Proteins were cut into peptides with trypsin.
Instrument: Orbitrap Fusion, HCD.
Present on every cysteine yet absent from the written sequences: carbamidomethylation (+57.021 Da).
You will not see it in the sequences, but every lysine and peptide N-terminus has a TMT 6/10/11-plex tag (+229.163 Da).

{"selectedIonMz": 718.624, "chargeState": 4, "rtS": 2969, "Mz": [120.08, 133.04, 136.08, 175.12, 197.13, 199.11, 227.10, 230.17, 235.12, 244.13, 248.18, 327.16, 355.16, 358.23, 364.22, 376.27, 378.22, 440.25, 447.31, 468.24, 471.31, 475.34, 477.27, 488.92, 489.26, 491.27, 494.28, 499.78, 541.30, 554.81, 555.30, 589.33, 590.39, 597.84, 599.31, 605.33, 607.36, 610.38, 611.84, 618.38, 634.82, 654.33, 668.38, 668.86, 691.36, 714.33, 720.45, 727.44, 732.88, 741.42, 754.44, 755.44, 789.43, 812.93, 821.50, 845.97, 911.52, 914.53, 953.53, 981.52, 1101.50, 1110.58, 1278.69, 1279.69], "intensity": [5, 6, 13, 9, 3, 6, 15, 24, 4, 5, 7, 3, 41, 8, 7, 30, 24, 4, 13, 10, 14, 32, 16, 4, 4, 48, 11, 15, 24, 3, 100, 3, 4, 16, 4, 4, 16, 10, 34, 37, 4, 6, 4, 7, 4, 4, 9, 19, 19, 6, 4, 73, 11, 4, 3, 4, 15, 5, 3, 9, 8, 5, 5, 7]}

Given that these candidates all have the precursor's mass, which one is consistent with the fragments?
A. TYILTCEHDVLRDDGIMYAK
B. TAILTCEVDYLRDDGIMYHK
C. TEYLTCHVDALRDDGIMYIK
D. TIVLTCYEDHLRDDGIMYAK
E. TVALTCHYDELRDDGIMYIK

It's A: TYILTCEHDVLRDDGIMYAK. How many b and y ions match? 13 for A, 1 for B, 1 for C, 6 for D and 1 for E.

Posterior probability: 0.99
Annotation:
ion	m/z
y1	376.27
tag ion	230.17
b3	607.36
y6	911.52
y2	447.31
Imm-Y	136.08
b2	494.28
y3	610.38
b4	720.45
b6	981.52
Imm-C(cam)	133.04
y4	741.42
b14 3+	654.33
b7	1110.58
y12 2+	812.93
a6	953.53
b5	821.50